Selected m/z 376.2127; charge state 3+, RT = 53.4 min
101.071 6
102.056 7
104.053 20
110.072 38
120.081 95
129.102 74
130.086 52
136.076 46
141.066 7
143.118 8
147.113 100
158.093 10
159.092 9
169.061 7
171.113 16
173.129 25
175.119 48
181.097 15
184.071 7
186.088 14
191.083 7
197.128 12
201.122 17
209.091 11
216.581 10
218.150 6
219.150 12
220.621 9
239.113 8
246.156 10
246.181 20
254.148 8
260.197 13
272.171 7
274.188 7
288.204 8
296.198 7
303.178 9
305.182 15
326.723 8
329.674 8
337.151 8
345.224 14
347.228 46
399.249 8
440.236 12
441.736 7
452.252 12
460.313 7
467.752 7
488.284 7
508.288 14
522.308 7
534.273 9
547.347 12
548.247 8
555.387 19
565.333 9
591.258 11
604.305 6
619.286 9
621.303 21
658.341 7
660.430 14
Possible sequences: {"NNTHLSITVK": "99%"}
PTMs: none; Formula: C48H83N15O16; Monoisotopic mass: 1125.6142 Da; Precursor mass error: +1.8 ppm; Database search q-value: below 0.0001; Protein match: Rap guanine nucleotide exchange factor 2 (RAPGEF2, Q9Y4G8); Position in protein: 455-464; Taxon: Homo sapiens
Matched peaks: 147.113 -> y1+; 246.181 -> y2+; 347.228 -> y3+; 460.313 -> y4+; 547.347 -> y5+; 660.430 -> y6+; 399.249 -> y7++; 129.102 -> y1-H2O+; 130.086 -> y1-NH3+; 110.072 -> immonium H

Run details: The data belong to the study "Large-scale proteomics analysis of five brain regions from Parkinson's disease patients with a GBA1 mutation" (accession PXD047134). Taxonomy: Homo sapiens. Sample details: material: brain tissue; clinical group: idiopathic Parkinson's disease. Enzyme used for proteolysis: trypsin. Peptides were fragmented with HCD and the spectra were recorded on Q Exactive HF.